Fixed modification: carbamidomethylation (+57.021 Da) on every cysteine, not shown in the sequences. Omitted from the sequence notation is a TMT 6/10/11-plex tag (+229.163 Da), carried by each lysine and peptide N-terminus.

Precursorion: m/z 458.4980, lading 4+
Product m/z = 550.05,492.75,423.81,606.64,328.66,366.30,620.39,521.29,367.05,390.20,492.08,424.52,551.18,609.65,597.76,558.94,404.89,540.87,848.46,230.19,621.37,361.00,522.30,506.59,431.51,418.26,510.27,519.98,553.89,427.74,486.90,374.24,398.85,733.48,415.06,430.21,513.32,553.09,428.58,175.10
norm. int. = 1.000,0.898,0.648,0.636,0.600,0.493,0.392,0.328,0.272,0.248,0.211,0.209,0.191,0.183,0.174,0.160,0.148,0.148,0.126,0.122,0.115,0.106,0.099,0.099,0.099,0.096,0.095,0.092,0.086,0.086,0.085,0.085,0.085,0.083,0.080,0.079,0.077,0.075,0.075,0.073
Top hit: CMVIDHDKAAGR, 0.99
Molecular formula: C71[13C]8H133N21[15N]2O22S2
Precursor error: -0.9 ppm
Explained intensity: 71%
Backbone bonds with an ion: 9 of 11
Measured neutral mass: 1829.963 Da
Assigned peaks: 175.10 (y1) | 328.66 (y7^3) | 366.30 (y5^2) | 374.24 (y4) | 390.20 (b1) | 404.89 (y9^3) | 415.06 (y6-18^2) | 423.81 (y6^2) | 486.90 (b8^3) | 492.75 (y7^2) | 521.29 (b2) | 522.30 (b2 13C) | 540.87 (y8-18^2) | 550.05 (y8^2) | 553.09 (b11^3) | 606.64 (y9^2) | 620.39 (b3) | 621.37 (b3 13C) | 733.48 (b4) | 848.46 (b5)

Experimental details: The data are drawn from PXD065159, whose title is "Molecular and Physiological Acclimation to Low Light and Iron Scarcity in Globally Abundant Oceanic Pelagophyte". Sampled organism(s): Pelagomonas calceolata. Experimental condition: strain: CCMP1756; material: cells; medium: Aquil synthetic seawater; mixed conditions: iron replete, deplete and resupply at high and low light, day and night, plus pooled reference; fraction: 10. Protease used: trypsin. Instrument used: LTQ Orbitrap Velos. Fragmentation used: CID. Fragment m/z values are accurate only to about 0.5.